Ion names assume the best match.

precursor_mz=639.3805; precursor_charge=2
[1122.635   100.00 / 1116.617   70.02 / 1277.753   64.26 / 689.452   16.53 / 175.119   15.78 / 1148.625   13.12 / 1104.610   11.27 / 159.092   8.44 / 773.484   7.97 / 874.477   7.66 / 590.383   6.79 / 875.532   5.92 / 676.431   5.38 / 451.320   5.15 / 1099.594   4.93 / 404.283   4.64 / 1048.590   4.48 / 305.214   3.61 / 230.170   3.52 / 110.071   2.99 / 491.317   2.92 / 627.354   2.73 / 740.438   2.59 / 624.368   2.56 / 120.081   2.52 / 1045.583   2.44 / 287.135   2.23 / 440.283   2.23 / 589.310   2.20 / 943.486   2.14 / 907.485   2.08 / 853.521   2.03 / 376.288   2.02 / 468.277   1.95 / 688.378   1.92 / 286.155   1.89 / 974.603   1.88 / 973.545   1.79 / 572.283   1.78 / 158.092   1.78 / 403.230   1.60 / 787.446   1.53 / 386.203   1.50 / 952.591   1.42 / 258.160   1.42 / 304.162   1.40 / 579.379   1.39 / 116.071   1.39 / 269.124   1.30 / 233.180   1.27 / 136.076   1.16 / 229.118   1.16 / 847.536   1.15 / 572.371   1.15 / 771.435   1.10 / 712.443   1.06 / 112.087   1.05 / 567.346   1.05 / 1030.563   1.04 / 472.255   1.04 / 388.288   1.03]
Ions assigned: 175.119 = y1 +R | 304.162 = y2 +E | 403.230 = y3 +V | 589.310 = y4 +W | 688.378 = y5 +V | 787.446 = y6 +V | 874.477 = y7 +S | 404.283 = b1 +(tmtpro)-V | 491.317 = b2 +S | 590.383 = b3 +V | 689.452 = b4 +V | 875.532 = b5 +W | 974.603 = b6 +V | 158.092 = y1-NH3 | 287.135 = y2-NH3 | 386.203 = y3-NH3 | 572.283 = y4-NH3 | 572.371 = b3-H2O | 376.288 = a1 | 847.536 = a5 | 1277.753 = p | 472.255 = int. SVVW | 112.087 = imm. R-NH3 | 159.092 = imm. W | 305.214 = cleaved tag
Possible sequences:
1. (tmtpro)-VSVVWVER (0.99)
PTMs: a TMTpro tag on the N-terminus
Chemical formula: C53[13C]7H97N13[15N]2O15
Mass error: +0.0 ppm
Bonds covered: 7 of 7
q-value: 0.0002
Neutral mass: 1276.746 Da
Order not shown by the fragments: none

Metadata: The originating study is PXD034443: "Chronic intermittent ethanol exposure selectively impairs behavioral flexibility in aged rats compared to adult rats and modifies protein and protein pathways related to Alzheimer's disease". Species sampled: Rattus norvegicus. Recorded for this sample: material: hippocampus; time: young adult (8 weeks old at start); tmt mix: ethanol gavage and water gavage rats; fraction: 8. Peptides were generated by digestion with trypsin. The mass spectrometer was Q Exactive HF.